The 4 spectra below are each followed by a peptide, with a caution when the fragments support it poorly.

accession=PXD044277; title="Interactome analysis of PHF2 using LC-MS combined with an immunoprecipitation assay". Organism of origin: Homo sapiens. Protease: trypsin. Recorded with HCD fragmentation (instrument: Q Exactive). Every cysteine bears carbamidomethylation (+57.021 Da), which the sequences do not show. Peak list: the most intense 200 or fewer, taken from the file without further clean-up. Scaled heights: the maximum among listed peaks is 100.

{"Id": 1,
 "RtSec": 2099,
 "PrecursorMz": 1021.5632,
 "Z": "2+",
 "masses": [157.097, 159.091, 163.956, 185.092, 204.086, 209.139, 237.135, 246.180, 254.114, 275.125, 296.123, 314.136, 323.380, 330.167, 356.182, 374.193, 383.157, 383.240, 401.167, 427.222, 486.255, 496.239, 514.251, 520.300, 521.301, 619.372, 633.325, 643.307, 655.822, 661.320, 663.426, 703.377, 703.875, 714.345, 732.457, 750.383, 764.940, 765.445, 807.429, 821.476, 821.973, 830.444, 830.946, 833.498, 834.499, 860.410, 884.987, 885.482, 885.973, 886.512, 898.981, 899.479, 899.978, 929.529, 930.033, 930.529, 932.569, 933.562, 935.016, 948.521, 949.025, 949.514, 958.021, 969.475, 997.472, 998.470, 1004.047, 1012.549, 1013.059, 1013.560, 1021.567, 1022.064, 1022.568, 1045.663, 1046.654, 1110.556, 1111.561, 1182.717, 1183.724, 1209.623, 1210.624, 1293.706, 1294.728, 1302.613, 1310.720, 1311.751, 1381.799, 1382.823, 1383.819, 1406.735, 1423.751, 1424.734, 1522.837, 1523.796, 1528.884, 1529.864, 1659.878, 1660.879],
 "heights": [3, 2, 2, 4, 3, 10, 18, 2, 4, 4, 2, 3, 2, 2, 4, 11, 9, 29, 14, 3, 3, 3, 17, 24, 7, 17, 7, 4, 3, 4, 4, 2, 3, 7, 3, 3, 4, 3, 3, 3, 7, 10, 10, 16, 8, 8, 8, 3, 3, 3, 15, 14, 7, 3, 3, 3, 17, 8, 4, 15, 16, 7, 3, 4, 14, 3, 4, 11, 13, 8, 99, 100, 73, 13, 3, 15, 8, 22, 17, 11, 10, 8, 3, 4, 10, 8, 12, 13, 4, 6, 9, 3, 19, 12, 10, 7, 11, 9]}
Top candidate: SPSELFAQHIVTIVHHVK (confidence 0.99)
Modified residues: none; Calculated monoisotopic mass: 2041.1109 Da; Bond coverage: 14 of 17; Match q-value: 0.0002
Labelled peaks: y2 246.180; y3 383.240; y4 520.300; y5 619.372; y6 732.457; y7 833.498; y8 932.569; y9 1045.663; y10 1182.717; y12 1381.799; y13 1528.884; y13^2 764.940; y14^2 821.476; y16^2 929.529; b2 185.092; b4 401.167; b5 514.251; b6 661.320; b8 860.410; b9 997.472; b10 1110.556; b11 1209.623; b13 1423.751; b14 1522.837; b15 1659.878; b15^2 830.444; b16^2 898.981; b17^2 948.521; b3-H2O 254.114; b4-H2O 383.157; b5-H2O 496.239; b6-H2O 643.307; b7-H2O 714.345; b13-NH3 1406.735; b13-H2O^2 703.377; b13-NH3^2 703.875; a2 157.097; a5 486.255; a6 633.325; a9 969.475; prec-H2O^2 1012.549; prec^2 1021.567; int. VH-CO 209.139; int. VH 237.135; int. HH 275.125; int. PSE-H2O 296.123; int. PSE 314.136; int. SEL 330.167; int. VHH 374.193; int. PSEL 427.222; y4 iso1 521.301; y13^2 iso1 765.445; b15^2 iso1 830.946; y7 iso1 834.499; b16^2 iso1 899.479; b16^2 iso2 899.978; y16^2 iso1 930.033; y16^2 iso2 930.529; b17^2 iso1 949.025; b9 iso1 998.470; prec-H2O^2 iso1 1013.059; prec-H2O^2 iso2 1013.560; prec^2 iso1 1022.064; prec^2 iso2 1022.568; b10 iso1 1111.561; y10 iso1 1183.724; b11 iso1 1210.624; b15 iso1 1660.879

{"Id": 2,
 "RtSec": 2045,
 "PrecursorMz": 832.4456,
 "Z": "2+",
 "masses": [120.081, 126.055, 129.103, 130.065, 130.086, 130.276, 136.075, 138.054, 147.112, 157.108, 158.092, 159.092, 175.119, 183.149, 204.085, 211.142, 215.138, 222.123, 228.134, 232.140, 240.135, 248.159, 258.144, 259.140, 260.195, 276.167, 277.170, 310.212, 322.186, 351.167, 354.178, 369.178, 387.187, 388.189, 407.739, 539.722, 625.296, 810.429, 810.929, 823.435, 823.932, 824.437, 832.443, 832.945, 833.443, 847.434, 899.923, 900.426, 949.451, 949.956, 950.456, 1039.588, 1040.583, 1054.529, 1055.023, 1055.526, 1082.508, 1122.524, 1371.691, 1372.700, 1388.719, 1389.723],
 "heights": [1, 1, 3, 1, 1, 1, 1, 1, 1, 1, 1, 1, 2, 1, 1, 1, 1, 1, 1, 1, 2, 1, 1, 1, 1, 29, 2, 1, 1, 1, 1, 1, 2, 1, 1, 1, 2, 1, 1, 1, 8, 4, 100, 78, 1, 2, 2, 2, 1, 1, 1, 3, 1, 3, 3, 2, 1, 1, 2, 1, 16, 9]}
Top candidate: RVLNVTNLEFSDTR (confidence 0.90)
Modified residues: none; Calculated monoisotopic mass: 1662.8689 Da; Bond coverage: 4 of 13; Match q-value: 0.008
Labelled peaks: y1 175.119; y2 276.167; y5 625.296; y9 1082.508; b9 1039.588; b12 1388.719; y1-H2O 157.108; y1-NH3 158.092; y2-NH3 259.140; b12-NH3 1371.691; prec-H2O^2 823.435; prec-NH3^2 823.932; prec^2 832.443; int. LN 228.134; imm(F) 120.081; y2 iso1 277.170; prec-NH3^2 iso1 824.437; prec^2 iso1 832.945; prec^2 iso2 833.443; b9 iso1 1040.583; b12-NH3 iso1 1372.700; b12 iso1 1389.723

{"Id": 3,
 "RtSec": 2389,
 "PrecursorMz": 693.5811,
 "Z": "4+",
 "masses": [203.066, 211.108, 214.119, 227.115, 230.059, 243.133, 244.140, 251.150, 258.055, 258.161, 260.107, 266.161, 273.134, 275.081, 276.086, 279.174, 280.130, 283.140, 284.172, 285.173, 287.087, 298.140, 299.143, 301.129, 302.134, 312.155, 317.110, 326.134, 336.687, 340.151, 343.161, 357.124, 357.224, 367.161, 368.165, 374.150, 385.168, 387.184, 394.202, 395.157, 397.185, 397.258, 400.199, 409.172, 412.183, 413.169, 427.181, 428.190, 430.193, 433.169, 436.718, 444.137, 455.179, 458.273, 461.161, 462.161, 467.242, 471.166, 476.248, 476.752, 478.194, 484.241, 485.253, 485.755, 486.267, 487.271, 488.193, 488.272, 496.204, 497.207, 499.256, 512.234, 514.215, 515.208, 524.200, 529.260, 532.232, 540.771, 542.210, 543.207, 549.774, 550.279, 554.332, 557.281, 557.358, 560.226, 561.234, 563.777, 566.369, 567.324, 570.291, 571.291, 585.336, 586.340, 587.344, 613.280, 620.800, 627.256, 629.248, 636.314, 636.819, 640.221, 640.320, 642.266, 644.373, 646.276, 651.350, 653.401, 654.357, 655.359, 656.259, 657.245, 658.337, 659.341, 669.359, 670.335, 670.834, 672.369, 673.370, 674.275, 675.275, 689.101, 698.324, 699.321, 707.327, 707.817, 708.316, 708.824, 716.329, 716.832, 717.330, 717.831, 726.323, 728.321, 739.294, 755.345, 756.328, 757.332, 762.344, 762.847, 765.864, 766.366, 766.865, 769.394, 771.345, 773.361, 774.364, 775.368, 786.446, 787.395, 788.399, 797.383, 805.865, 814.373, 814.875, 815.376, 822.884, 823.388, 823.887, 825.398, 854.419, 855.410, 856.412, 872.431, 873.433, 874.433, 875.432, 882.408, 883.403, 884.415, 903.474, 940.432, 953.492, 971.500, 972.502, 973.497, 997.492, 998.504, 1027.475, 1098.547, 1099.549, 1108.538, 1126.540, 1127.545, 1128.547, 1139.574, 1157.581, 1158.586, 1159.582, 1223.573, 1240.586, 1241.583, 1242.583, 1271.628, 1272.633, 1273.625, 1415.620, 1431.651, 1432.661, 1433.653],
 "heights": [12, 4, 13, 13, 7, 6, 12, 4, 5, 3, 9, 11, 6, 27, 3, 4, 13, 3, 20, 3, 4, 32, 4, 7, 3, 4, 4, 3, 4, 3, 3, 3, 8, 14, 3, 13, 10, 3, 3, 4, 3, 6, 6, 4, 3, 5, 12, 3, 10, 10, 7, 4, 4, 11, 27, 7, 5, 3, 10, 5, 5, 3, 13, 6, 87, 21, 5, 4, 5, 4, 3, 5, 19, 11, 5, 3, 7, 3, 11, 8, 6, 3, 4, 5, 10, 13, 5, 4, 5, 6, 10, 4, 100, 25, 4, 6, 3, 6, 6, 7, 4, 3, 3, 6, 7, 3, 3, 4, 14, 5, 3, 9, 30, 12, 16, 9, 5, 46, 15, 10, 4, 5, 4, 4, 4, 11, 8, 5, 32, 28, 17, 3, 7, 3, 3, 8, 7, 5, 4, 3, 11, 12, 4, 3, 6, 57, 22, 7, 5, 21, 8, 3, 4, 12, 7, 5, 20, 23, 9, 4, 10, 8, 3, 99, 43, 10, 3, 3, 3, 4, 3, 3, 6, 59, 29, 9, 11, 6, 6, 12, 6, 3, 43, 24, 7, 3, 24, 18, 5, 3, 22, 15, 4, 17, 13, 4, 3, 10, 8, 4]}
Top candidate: unidentified

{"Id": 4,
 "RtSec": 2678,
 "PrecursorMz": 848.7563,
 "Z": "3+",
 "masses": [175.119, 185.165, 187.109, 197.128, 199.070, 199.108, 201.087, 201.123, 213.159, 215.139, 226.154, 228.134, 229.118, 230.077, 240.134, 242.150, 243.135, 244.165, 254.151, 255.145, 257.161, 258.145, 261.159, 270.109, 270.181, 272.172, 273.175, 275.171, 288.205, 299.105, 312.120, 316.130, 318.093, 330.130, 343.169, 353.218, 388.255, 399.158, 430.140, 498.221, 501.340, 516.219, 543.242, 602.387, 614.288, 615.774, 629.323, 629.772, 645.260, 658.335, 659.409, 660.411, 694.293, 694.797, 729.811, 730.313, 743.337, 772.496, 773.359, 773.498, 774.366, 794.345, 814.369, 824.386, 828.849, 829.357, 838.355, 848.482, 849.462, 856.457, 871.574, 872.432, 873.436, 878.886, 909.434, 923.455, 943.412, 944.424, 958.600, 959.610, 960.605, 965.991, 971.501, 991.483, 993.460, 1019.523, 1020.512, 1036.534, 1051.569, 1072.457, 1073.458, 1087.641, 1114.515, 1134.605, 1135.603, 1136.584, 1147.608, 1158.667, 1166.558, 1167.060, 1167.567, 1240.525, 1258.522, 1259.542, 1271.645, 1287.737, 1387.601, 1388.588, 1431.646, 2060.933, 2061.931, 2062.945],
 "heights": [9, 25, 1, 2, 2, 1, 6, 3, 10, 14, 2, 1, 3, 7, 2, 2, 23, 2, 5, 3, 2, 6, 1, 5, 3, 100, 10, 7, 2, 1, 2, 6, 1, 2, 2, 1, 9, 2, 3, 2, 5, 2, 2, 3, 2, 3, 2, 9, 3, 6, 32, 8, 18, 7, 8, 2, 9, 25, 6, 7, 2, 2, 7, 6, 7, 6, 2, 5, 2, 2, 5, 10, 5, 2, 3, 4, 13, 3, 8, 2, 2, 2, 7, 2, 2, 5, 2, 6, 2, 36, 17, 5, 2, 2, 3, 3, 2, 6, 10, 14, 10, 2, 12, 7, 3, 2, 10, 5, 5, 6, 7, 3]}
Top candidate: VLGTEDLYDYIDKYNIELDPR (confidence 0.90)
Modified residues: none; Calculated monoisotopic mass: 2543.2431 Da; Bond coverage: 8 of 20; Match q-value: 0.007
Labelled peaks: y1 175.119; y2 272.172; y5 629.323; y7 856.457; y8 1019.523; y9 1147.608; y19^2 1166.558; b2 213.159; b3 270.181; y2-NH3 255.145; b4-H2O 353.218; a2 185.165; y2 iso1 273.175; y19^2 iso1 1167.060; y19^2 iso2 1167.567